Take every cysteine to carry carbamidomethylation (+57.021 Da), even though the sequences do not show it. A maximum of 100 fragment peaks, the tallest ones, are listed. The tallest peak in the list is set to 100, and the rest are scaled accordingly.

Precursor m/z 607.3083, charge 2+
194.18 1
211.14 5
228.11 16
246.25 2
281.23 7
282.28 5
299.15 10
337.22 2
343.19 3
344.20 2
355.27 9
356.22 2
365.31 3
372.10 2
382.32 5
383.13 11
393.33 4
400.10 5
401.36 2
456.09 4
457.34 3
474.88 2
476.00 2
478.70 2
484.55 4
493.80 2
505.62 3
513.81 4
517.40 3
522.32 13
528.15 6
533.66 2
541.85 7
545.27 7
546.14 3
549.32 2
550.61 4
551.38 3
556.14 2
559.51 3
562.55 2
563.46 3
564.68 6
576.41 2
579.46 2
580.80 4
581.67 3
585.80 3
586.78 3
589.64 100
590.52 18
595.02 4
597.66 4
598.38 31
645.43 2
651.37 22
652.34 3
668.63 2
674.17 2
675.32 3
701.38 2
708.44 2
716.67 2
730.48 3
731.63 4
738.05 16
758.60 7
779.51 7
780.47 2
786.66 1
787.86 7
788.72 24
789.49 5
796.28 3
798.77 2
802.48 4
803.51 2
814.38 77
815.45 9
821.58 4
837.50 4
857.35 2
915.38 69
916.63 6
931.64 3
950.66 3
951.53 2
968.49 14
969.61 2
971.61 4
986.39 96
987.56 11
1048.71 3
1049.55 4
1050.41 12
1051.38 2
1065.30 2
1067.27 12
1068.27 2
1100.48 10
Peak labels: y2 at 246.25; y3 at 393.33; y4 at 522.32; y5 at 651.37; y6 at 814.38; y7 at 915.38; y8 at 986.39; y9 at 1100.48; b2 at 228.11; b3 at 299.15; b4 at 400.10; y6-18 at 796.28; b2-17 at 211.14; b3-18 at 281.23; b4-17 at 383.13; b5-18 at 545.27; b6-17 at 675.32; b9-18 at 1049.55; b9-17 at 1050.41; b8 or y8-18 at 968.49; parent-18^2 at 598.38; y5 13C at 652.34; y6 13C at 815.45; y8 13C at 987.56; b9-17 13C at 1051.38
Call: LNATYEEFVK 99%
Elemental formula: C56H84N12O18; Calculated monoisotopic mass: 1212.6027 Da; Error: -0.5 ppm; Bonds covered: 8 of 9; Precursor neutral mass: 1212.602 Da; Residues whose order the peaks leave open: V9-K10

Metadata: The sample was prepared from Oryza sativa. Experimental condition: material: undifferentiated cultured cells; extract: tryptic digest. For digestion, trypsin was used. Instrument | LTQ Orbitrap. Fragment masses are of low resolution, good to about 0.5 m/z.